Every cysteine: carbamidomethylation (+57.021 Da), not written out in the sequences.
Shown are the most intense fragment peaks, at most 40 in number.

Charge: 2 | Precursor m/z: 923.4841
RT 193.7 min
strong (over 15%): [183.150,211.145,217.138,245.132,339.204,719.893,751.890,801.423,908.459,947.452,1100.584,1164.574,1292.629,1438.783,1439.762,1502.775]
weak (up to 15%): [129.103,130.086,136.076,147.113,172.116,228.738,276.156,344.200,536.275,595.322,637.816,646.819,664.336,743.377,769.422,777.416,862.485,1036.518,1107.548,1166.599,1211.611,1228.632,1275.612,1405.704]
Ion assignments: [(147.113, "y1"), (276.156, "y2"), (536.275, "y4"), (664.336, "y5"), (777.416, "y6"), (908.459, "y7"), (1036.518, "y8"), (1107.548, "y9"), (1164.574, "y10"), (1292.629, "y11"), (646.819, "y11++"), (1405.704, "y12"), (1502.775, "y13"), (751.890, "y13++"), (801.423, "y14++"), (245.132, "b2"), (344.200, "b3"), (129.103, "y1-H2O"), (130.086, "y1-NH3"), (1100.584, "y10-CH4SO"), (1228.632, "y11-CH4SO"), (1275.612, "y11-NH3"), (637.816, "y11-H2O++"), (1438.783, "y13-CH4SO"), (719.893, "y13-CH4SO++"), (743.377, "y13-NH3++"), (769.422, "y14-CH4SO++"), (217.138, "a2"), (183.150, "PL-CO internal"), (211.145, "PL internal"), (339.204, "PLQ internal"), (595.322, "PLQGAQ internal")]
Leading candidate: MIVPLQGAQMLQM[Oxidation]LEK, 0.99
Modified residues: oxidation on M13
Chemical formula: C80H140N20O23S3
Calculated monoisotopic mass: 1844.9562 Da
Intensity explained: 90%
Backbone bonds with an ion: 13 of 15
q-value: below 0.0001
From protein: Glycine N-acyltransferase (Glyat, Q91XE0)
Position in protein: 1-16
Organism: Mus musculus
Neutral mass: 1844.954 Da

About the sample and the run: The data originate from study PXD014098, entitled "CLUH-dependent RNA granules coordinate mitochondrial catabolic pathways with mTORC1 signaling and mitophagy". The biological material was derived from Mus musculus. The sample: material: primary hepatocytes; genotype: liver-specific Cluh knockout. Digestion protease: trypsin. MS/MS on Q Exactive, fragmentation by HCD.